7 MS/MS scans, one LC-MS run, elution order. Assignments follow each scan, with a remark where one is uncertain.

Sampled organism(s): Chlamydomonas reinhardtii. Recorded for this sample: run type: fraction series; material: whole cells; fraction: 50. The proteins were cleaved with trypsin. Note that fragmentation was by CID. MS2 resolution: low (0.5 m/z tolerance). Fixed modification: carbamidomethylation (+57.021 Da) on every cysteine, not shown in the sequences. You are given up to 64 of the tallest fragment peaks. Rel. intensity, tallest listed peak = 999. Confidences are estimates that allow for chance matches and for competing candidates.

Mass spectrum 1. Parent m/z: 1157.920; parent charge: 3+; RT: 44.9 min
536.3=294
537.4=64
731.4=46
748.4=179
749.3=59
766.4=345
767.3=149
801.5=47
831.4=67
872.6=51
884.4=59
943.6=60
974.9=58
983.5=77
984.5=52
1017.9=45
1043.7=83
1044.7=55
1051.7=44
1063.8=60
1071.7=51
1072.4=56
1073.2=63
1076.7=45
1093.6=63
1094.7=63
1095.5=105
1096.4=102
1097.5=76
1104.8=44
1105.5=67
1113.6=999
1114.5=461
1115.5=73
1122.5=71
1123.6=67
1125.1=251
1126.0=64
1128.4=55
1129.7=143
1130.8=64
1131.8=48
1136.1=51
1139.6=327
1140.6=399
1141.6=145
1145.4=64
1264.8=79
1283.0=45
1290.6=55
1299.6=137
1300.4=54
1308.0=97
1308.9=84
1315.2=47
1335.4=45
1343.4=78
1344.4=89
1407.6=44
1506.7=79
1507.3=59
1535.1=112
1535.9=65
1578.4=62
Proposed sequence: VGSASGPTQASGDVLGTQ(deam)HTTASGGSITAAGGVISAAAR isolated at M+2 (0.60) / VGSASGPTQASGDVLGTQHTTASGGSITAAGGVISAAAR isolated at M+3 (0.20)
A deamidated peptide is hard to tell from a heavier isotope of the unmodified one.
Observed mass: 3470.738 Da (M+2 peak)
Identified fragments, assuming the first: 801.5 -> y9; 872.6 -> y10; 983.5 -> b12-NH3; 984.5 -> b12-NH3 M+1; 1043.7 -> y23(2+); 1113.6 -> b25(2+); 1139.6 -> y13-H2O; 1140.6 -> y13-NH3; 1141.6 -> y13-NH3 M+1; 1299.6 -> b29(2+) or a15; 1308.0 -> y29(2+); 1335.4 -> b30(2+); 1343.4 -> y30(2+); 1535.1 -> y34(2+); 1578.4 -> y35(2+)

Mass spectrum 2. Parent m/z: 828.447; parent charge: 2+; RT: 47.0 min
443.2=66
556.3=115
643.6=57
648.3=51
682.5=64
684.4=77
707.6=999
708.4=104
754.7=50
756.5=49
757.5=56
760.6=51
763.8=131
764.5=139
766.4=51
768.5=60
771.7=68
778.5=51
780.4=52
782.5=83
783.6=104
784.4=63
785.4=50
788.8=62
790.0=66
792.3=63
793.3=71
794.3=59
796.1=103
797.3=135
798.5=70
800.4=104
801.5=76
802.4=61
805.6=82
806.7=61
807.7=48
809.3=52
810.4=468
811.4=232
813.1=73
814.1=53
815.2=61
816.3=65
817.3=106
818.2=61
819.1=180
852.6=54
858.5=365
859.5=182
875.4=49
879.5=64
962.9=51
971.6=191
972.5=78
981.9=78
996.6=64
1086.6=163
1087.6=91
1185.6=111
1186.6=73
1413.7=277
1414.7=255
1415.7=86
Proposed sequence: KIPMVDLPLGATEDR isolated at M+1 (0.99)
Calculated mass: 1653.8760 Da | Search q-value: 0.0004 | Observed mass: 1654.879 Da (M+1 peak)
Identified fragments: 648.3 -> y6; 684.4 -> b6; 707.6 -> y13(2+); 763.8 -> y14(2+); 780.4 -> b7-NH3; 797.3 -> b7; 819.1 -> prec-H2O(2+); 858.5 -> y8; 859.5 -> y8 M+1; 971.6 -> y9; 972.5 -> y9 M+1; 1086.6 -> y10; 1087.6 -> y10 M+1; 1185.6 -> y11; 1186.6 -> y11 M+1; 1413.7 -> y13; 1414.7 -> y13 M+1

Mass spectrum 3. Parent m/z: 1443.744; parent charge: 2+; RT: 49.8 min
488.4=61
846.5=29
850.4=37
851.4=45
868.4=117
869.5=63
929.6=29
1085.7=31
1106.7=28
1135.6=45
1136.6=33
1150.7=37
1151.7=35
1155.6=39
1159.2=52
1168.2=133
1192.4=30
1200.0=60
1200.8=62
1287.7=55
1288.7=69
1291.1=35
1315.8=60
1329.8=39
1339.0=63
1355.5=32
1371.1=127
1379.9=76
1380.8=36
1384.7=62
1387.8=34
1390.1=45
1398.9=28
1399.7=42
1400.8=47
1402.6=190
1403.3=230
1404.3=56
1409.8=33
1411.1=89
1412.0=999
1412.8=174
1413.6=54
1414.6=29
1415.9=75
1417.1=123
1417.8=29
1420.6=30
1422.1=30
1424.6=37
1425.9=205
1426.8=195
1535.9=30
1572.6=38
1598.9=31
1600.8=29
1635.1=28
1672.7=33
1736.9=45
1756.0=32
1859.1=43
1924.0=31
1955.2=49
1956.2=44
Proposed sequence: RPAAEVEDAKTM(ox)IAVHWAYLEPMLK isolated at M+1 (0.45)
Observed mass: 2885.473 Da (M+1 peak)
Identified fragments: 488.4 -> y4; 850.4 -> b8-H2O; 851.4 -> b8-NH3; 868.4 -> b8; 869.5 -> b8 M+1; 1287.7 -> y10; 1315.8 -> b12; 1400.8 -> a13; 1598.9 -> b15

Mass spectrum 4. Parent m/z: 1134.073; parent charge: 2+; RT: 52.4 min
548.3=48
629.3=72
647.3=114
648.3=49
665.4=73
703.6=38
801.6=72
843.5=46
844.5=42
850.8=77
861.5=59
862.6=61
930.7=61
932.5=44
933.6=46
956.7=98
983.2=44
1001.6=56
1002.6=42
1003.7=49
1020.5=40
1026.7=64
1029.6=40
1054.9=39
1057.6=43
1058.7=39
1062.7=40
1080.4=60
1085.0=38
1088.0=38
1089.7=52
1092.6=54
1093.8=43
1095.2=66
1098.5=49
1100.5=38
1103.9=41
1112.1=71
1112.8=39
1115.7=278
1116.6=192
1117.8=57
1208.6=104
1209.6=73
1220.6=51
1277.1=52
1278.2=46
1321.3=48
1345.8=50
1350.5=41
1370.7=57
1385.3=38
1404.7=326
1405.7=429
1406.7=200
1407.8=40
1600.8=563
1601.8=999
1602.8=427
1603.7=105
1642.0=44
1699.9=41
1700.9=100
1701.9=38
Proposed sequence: TLSTYVPVPVAGFQCNGEIGR isolated at M+2 (0.85) / TLSTYVPVPVAGFQCN(deam)GEIGR isolated at M+1 (0.05)
A deamidated peptide is hard to tell from a heavier isotope of the unmodified one.
Calculated mass: 2264.1260 Da | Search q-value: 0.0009 | Observed mass: 2266.131 Da (M+2 peak)
Identified fragments, assuming the first: 548.3 -> b5-H2O; 647.3 -> b6-H2O; 665.4 -> b6; 843.5 -> b8-H2O; 861.5 -> b8; 933.6 -> y8; 1029.6 -> a10; 1057.6 -> b10; 1080.4 -> y9; 1208.6 -> y11; 1209.6 -> y11 M+1; 1404.7 -> y13; 1600.8 -> y15; 1699.9 -> y16

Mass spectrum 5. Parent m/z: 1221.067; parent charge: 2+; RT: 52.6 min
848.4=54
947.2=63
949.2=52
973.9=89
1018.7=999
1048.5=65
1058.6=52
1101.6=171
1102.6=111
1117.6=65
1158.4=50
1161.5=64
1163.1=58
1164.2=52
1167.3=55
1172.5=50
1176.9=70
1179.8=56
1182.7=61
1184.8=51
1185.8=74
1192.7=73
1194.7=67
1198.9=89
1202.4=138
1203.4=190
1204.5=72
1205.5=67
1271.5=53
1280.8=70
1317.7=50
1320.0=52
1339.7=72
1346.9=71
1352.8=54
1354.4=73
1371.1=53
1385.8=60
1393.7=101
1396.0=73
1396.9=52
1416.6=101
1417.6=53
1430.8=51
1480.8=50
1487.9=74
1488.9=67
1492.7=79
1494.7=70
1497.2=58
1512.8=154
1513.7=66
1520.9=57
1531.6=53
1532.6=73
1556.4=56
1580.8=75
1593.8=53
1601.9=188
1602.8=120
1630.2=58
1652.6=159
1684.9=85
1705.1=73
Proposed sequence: SMFEPYGHVLYAVVATDGAGNSR (0.70)
Observed mass: 2440.119 Da
Identified fragments: 848.4 -> y9; 973.9 -> y19(2+); 1048.5 -> b9; 1117.6 -> y12; 1161.5 -> b10; 1280.8 -> y13; 1393.7 -> y14; 1492.7 -> y15; 1494.7 -> b13; 1593.8 -> b14

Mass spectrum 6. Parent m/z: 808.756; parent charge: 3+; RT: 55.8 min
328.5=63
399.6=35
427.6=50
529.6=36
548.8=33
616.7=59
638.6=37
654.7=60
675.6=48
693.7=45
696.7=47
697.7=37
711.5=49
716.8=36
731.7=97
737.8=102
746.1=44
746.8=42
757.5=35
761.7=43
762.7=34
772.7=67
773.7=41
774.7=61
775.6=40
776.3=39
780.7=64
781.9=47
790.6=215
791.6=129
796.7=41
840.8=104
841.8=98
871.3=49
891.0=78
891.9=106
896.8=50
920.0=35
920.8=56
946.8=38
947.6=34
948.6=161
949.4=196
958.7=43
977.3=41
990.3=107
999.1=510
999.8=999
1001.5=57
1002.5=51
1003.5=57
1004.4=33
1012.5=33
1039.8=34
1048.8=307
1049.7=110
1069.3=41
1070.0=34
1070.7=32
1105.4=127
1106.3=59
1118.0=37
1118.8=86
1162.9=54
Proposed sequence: VDLVTDTASDVVLHWGVSPIGSR isolated at M+1 (0.99)
Calculated mass: 2422.2492 Da | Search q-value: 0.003 | Observed mass: 2423.246 Da (M+1 peak)
Identified fragments: 328.5 -> b3; 427.6 -> b4; 529.6 -> y5; 616.7 -> y6; 654.7 -> y12(2+); 761.7 -> y14(2+); 772.7 -> y8; 773.7 -> y8 M+1; 840.8 -> y16(2+); 958.7 -> y9; 990.3 -> y19-H2O(2+); 999.1 -> y19(2+); 1048.8 -> y20(2+); 1105.4 -> y21(2+); 1162.9 -> y22(2+)

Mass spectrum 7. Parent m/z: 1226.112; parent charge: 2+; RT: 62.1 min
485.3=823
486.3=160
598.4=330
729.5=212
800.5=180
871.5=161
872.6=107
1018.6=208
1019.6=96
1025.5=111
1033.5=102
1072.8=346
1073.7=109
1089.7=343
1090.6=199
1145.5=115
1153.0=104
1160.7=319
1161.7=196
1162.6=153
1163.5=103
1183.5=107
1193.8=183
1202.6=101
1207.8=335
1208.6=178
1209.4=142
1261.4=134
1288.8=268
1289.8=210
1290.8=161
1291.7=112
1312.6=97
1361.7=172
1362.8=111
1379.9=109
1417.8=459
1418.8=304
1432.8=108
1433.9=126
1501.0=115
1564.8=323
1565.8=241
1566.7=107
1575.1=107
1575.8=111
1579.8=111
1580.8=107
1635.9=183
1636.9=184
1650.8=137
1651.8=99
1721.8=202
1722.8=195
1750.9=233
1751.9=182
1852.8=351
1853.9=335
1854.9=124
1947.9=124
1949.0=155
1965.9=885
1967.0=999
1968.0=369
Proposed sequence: VMGLGELDAFEQAAM(ox)AAMLPQLK isolated at M+1 (0.99)
Calculated mass: 2449.2055 Da | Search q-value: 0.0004 | Observed mass: 2450.209 Da (M+1 peak)
Identified fragments: 485.3 -> y4; 486.3 -> y4 M+1; 598.4 -> y5; 729.5 -> y6; 800.5 -> y7; 871.5 -> y8; 872.6 -> y8 M+1; 1018.6 -> y9; 1019.6 -> y9 M+1; 1025.5 -> y19(2+); 1033.5 -> b10; 1089.7 -> y10; 1090.6 -> y10 M+1; 1160.7 -> y11; 1161.7 -> y11 M+1; 1288.8 -> y12; 1289.8 -> y12 M+1; 1361.7 -> b13; 1362.8 -> b13 M+1; 1417.8 -> y13; 1418.8 -> y13 M+1; 1432.8 -> b14; 1564.8 -> y14; 1565.8 -> y14 M+1; 1579.8 -> b15; 1580.8 -> b15 M+1; 1635.9 -> y15; 1636.9 -> y15 M+1; 1650.8 -> b16; 1651.8 -> b16 M+1; 1721.8 -> b17; 1722.8 -> b17 M+1; 1750.9 -> y16; 1751.9 -> y16 M+1; 1852.8 -> b18; 1853.9 -> b18 M+1; 1947.9 -> b19-H2O; 1965.9 -> b19; 1967.0 -> b19 M+1